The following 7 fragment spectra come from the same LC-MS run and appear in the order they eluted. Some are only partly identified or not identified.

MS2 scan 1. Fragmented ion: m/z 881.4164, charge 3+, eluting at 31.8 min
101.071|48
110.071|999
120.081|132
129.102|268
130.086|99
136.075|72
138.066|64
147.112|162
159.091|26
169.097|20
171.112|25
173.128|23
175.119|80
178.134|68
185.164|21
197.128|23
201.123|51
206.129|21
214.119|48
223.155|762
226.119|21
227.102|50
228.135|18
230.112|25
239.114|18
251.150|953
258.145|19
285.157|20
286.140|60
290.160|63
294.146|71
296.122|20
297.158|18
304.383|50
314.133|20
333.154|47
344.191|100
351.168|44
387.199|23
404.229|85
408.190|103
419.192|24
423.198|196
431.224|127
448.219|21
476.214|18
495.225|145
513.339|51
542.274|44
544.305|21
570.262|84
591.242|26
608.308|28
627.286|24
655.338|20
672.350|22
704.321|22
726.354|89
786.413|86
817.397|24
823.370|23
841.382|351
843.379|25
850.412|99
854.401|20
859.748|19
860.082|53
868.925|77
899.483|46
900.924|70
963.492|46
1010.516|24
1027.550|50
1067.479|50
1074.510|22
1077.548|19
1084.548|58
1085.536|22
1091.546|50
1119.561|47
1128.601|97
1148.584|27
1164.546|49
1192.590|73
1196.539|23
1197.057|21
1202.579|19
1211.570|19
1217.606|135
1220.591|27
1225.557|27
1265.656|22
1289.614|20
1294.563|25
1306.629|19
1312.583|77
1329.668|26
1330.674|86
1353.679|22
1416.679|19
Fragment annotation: 147.112 is y1 +K, 294.146 is y2 +M[+15.9949], 351.168 is y3 +G, 408.190 is y4 +G, 495.225 is y5 +S, 608.308 is y6 +L, 850.412 is y8 +NQ, 963.492 is y9 +I, 1091.546 is y10 +Q, 1192.590 is y11 +T, 1329.668 is y12 +H, 1416.679 is y13 +S, 900.924 is y17²⁺, 251.150 is b2 +HL, 423.198 is b4 +GD, 570.262 is b5 +F, 627.286 is b6 +G, 726.354 is b7 +V, 841.382 is b8 +D, 1067.479 is b10 +PE, 1225.557 is b12 +SA, 1312.583 is b13 +S, 129.102 is y1-H2O, 130.086 is y1-NH3, 344.191 is y4-CH4SO, 431.224 is y5-CH4SO, 239.114 is y5-H2O²⁺, 544.305 is y6-CH4SO, 786.413 is y8-CH4SO, 1027.550 is y10-CH4SO, 1074.510 is y10-NH3, 1128.601 is y11-CH4SO, 1265.656 is y12-CH4SO, 868.925 is y17-CH4SO²⁺, 290.160 is b3-H2O, 823.370 is b8-H2O, 1294.563 is b13-H2O, 223.155 is a2, 542.274 is a5, 859.748 is precursor-CH4SO³⁺, 171.112 is int. LG, 173.128 is int. LS-CO, 201.123 is int. LS, 227.102 is int. PE, 228.135 is int. IN, 230.112 is int. TQ, 258.145 is int. LSG, 286.140 is int. LGD, 296.122 is int. PES-H2O, 314.133 is int. PES, 419.192 is int. DFGV, 101.071 is imm Q, 110.071 is imm H, 120.081 is imm F, 860.082 is precursor-CH4SO³⁺ 13C, 1330.674 is y12 13C
Plausible peptides: {"HLGDFGVDPESASHTQINQLSGGM[+15.9949]K isolated at M+1": "99%"}

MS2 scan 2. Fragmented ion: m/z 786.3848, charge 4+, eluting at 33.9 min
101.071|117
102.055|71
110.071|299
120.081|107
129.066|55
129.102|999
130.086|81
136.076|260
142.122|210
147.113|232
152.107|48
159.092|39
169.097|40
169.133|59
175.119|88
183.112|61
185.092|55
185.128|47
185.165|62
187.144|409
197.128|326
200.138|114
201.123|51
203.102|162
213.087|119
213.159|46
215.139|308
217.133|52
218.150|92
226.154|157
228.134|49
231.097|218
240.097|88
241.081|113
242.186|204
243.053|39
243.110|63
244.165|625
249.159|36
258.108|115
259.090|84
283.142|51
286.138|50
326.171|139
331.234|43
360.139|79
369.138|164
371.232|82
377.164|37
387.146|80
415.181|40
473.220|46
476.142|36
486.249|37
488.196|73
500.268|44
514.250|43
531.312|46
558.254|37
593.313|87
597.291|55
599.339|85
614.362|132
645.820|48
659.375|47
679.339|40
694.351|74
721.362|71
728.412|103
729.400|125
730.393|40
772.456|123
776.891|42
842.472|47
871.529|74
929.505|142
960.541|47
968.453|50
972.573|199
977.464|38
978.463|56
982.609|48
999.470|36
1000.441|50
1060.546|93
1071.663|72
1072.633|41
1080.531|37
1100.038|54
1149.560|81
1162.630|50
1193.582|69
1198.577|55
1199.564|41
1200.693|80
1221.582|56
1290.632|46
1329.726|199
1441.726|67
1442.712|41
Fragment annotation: 147.113 is y1 +K, 244.165 is y2 +P, 614.362 is y6, 842.472 is y8 +ID, 929.505 is y9 +S, 1060.546 is y10 +M, 1441.726 is y13 +PFH, 721.362 is y13²⁺, 1100.038 is y19²⁺, 215.139 is b2 +IT, 473.220 is b4 +EE, 129.102 is y1-H2O, 130.086 is y1-NH3, 226.154 is y2-H2O, 197.128 is b2-H2O, 326.171 is b3-H2O, 187.144 is a2, 243.110 is int. GNA, 286.138 is int. IDG, 360.139 is int. TEE, 488.196 is int. TEEQ, 101.071 is imm Q, 102.055 is imm E, 110.071 is imm H, 120.081 is imm F, 136.076 is imm Y
Plausible peptides: {"ITEEQVNQSYEHQLPFHMSIDGNAKPK isolated at M+2": "70%", "ITEEQVN[+0.9840]QSYEHQLPFHMSIDGNAKPK isolated at M+1": "15%", "something else": "15%"}

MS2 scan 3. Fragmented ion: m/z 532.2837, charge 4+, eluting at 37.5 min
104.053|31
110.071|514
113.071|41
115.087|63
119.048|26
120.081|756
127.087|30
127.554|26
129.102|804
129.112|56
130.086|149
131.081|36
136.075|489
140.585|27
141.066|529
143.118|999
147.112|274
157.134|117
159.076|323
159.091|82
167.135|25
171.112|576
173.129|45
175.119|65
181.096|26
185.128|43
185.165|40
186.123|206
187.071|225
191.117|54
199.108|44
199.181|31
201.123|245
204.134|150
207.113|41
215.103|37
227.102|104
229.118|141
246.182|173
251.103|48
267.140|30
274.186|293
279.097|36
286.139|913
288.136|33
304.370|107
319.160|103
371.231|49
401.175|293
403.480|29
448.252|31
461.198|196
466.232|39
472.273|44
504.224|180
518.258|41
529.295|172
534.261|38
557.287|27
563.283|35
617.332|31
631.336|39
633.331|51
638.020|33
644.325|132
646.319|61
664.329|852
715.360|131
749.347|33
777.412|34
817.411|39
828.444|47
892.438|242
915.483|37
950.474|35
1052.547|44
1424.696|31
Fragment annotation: 147.112 is y1 +K, 246.182 is y2 +V, 472.273 is y4 +PE, 529.295 is y5 +G, 644.325 is y6 +N[+0.9840], 715.360 is y7 +A, 828.444 is y8 +L, 915.483 is y9 +S, 1052.547 is y10 +H, 187.071 is b2 +AD, 749.347 is b7, 129.102 is y1-H2O, 130.086 is y1-NH3, 518.258 is y10-NH3²⁺, 159.076 is a2, 448.252 is int. YGKV, 110.071 is imm H, 136.075 is imm Y
Plausible peptides: {"ADYGKVDILVHSLAN[+0.9840]GPEVK": "99%"}
Mass error: +0.1 ppm

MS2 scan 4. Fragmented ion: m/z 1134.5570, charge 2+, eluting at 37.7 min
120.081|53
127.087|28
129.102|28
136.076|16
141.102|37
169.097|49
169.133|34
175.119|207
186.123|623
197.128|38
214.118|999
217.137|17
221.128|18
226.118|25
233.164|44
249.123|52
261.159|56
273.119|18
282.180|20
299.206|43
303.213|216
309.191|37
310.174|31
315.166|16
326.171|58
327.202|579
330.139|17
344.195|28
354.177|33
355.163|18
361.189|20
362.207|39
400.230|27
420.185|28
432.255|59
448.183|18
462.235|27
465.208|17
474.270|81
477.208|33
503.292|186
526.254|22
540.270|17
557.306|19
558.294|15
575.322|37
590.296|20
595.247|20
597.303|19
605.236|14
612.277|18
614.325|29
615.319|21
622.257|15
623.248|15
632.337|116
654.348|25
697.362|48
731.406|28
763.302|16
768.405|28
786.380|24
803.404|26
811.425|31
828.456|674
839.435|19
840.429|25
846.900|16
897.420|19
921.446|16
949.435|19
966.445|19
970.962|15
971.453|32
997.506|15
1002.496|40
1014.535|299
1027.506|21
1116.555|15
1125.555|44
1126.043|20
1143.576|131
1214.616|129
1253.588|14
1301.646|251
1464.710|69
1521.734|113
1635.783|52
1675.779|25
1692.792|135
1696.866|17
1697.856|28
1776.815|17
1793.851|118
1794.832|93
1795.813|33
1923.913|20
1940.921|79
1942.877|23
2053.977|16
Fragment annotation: 175.119 is y1 +R, 303.213 is y2 +K, 432.255 is y3 +E, 503.292 is y4 +A, 731.406 is y6 +VE, 828.456 is y7 +P, 1014.535 is y8 +W, 1143.576 is y9 +E, 1214.616 is y10 +A, 1301.646 is y11 +S, 1464.710 is y12 +Y, 1521.734 is y13 +G, 1692.792 is y15 +GN, 846.900 is y15²⁺, 1793.851 is y16 +T, 897.420 is y16²⁺, 1940.921 is y17 +F, 970.962 is y17²⁺, 2053.977 is y18 +I, 1027.506 is y18²⁺, 214.118 is b2 +NV, 327.202 is b3 +I, 474.270 is b4 +F, 575.322 is b5 +T, 632.337 is b6 +G, 803.404 is b8 +NG, 1253.588 is b12, 1635.783 is b15 +WPV, 811.425 is y7-NH3, 997.506 is y8-NH3, 1675.779 is y15-NH3, 1776.815 is y16-NH3, 309.191 is b3-H2O, 310.174 is b3-NH3, 557.306 is b5-H2O, 558.294 is b5-NH3, 614.325 is b6-H2O, 615.319 is b6-NH3, 786.380 is b8-NH3, 949.435 is b9-NH3, 186.123 is a2, 299.206 is a3, 169.133 is int. PV-CO, 197.128 is int. PV, 221.128 is int. FT-CO, 233.164 is int. IF-CO, 249.123 is int. FT, 261.159 is int. IF, 273.119 is int. TGN, 326.171 is int. PVE, 330.139 is int. TGNG, 344.195 is int. IFT-H2O, 362.207 is int. IFT, 420.185 is int. FTGN, 526.254 is int. PVEAE, 654.348 is int. PVEAEK, 120.081 is imm F, 136.076 is imm Y
Plausible peptides: {"NVIFTGNGYSAEWPVEAEKR isolated at M+1": "99%"}

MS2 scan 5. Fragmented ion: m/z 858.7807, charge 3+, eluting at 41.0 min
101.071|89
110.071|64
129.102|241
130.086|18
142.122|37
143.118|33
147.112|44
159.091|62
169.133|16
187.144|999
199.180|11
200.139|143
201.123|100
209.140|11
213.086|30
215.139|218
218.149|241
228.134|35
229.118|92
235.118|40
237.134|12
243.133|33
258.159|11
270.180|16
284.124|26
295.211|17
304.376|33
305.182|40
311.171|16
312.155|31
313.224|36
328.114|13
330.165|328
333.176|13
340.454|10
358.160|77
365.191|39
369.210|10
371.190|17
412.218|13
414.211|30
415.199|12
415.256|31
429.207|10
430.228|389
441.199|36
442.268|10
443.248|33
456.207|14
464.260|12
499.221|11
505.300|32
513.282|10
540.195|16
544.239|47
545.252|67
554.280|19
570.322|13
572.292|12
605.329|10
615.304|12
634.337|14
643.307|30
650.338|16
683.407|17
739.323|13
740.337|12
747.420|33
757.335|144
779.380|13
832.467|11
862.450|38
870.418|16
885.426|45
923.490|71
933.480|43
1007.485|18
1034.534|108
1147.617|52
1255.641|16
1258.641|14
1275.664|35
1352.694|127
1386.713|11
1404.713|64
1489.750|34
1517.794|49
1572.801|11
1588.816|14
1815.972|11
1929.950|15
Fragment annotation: 147.112 is y1 +K, 218.149 is y2 +A, 333.176 is y3 +D, 430.228 is y4 +P, 545.252 is y5 +D, 757.335 is y7 +PD, 885.426 is y8 +K, 1255.641 is y12, 1352.694 is y13 +P, 1489.750 is y14 +H, 1588.816 is y15 +V, 1815.972 is y17 +VQ, 215.139 is b2 +TI, 330.165 is b3 +D, 443.248 is b4 +L, 572.292 is b5 +E, 129.102 is y1-H2O, 130.086 is y1-NH3, 200.139 is y2-H2O, 201.123 is y2-NH3, 412.218 is y4-H2O, 739.323 is y7-H2O, 312.155 is b3-H2O, 554.280 is b5-H2O, 1572.801 is b14-NH3, 187.144 is a2, 415.256 is a4, 209.140 is int. VH-CO, 213.086 is int. PD, 228.134 is int. VQ, 229.118 is int. ID, 235.118 is int. HP, 237.134 is int. VH, 243.133 is int. LE, 270.180 is int. GLV, 284.124 is int. PDA, 328.114 is int. PDD, 358.160 is int. DLE, 365.191 is int. QVH, 369.210 is int. PTGL, 414.211 is int. WVQ, 415.199 is int. EWV, 456.207 is int. KPDD, 464.260 is int. VQVH, 513.282 is int. WVQV, 540.195 is int. PDDPD, 544.239 is int. DLEW, 101.071 is imm Q, 110.071 is imm H, 159.091 is imm W
Plausible peptides: {"TIDLEWVQVHPTGLVKPDDPDAK isolated at M+1": "98%"}

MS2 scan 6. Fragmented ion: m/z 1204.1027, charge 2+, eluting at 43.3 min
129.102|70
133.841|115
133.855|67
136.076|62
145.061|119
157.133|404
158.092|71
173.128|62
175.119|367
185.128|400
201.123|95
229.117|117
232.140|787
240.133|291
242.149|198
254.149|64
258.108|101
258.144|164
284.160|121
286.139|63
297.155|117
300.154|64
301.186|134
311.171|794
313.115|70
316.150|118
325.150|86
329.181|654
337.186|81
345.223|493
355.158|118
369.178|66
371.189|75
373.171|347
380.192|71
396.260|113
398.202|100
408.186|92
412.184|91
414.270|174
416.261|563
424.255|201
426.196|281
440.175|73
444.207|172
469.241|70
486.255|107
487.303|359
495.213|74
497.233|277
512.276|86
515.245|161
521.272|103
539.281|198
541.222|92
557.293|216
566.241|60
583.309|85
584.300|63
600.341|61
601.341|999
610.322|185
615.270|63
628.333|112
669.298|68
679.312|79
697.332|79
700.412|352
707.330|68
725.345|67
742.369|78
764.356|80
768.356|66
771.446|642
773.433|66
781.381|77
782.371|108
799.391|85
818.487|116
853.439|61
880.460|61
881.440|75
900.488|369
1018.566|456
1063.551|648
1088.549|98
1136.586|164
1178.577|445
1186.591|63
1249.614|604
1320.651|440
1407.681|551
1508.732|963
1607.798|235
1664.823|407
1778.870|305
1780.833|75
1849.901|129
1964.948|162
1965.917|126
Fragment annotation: -
Plausible peptides: no peptide assigned

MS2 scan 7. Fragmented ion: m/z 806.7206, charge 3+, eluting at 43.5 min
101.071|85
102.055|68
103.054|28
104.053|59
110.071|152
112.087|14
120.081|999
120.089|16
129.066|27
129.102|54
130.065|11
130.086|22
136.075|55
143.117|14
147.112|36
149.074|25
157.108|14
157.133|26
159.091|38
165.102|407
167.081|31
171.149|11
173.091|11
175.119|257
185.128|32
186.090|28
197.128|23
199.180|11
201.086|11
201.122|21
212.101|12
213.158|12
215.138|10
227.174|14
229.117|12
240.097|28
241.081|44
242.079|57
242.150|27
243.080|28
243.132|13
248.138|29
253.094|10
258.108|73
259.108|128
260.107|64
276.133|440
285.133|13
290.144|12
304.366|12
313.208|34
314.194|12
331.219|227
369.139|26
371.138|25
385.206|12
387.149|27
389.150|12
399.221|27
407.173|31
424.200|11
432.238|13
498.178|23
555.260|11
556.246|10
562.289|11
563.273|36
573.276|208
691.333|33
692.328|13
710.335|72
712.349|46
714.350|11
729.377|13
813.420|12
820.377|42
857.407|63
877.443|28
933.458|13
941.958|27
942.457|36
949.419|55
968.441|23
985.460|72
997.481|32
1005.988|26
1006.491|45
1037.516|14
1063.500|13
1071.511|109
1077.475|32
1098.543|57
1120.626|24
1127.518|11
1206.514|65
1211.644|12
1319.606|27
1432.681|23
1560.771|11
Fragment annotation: 175.119 is y1 +R, 331.219 is y2 +R, 729.377 is y5 +PWD, 877.443 is y13²⁺, 941.958 is y14²⁺ +E, 1005.988 is y15²⁺ +Q, 1071.511 is y16²⁺ +M, 276.133 is b2 +FQ, 407.173 is b3 +M, 157.108 is y1-H2O, 313.208 is y2-H2O, 314.194 is y2-NH3, 712.349 is y5-NH3, 997.481 is y15-NH3²⁺, 259.108 is b2-NH3, 248.138 is a2, 199.180 is int. LL-CO, 215.138 is int. EL-CO, 227.174 is int. LL, 240.097 is int. QE-H2O, 242.150 is int. LQ, 243.132 is int. EL, 258.108 is int. QE, 260.107 is int. QM, 285.133 is int. FH, 369.139 is int. QEE-H2O, 371.138 is int. MQE-H2O, 387.149 is int. QEE, 389.150 is int. MQE, 101.071 is imm Q, 102.055 is imm E, 104.053 is imm M, 110.071 is imm H, 112.087 is imm R-NH3, 120.081 is imm F, 159.091 is imm W, 942.457 is y14²⁺ 13C, 1006.491 is y15²⁺ 13C
Plausible peptides: {"FQMQEEQELLQFHPWDRR isolated at M+1": "90%"}

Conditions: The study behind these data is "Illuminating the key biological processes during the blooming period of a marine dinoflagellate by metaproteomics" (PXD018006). Sample origin: Prorocentrum donghaiense. Metaproteomic comparison of field-collected cells of the bloom-forming marine dinoflagellate Prorocentrum donghaiense at non-bloom, mid-bloom and late-bloom stages, asking how high biomass growth is sustained under low CO2 and inorganic nutrients. The deposited runs appear to be high-pH fractions of peptide samples. Experimental condition: material: cells (field phytoplankton); setting: coastal sea, dinoflagellate bloom area; extract: tryptic peptides, high-pH reversed-phase fraction. Protease: trypsin. Instrument: Q Exactive HF; fragmentation: HCD.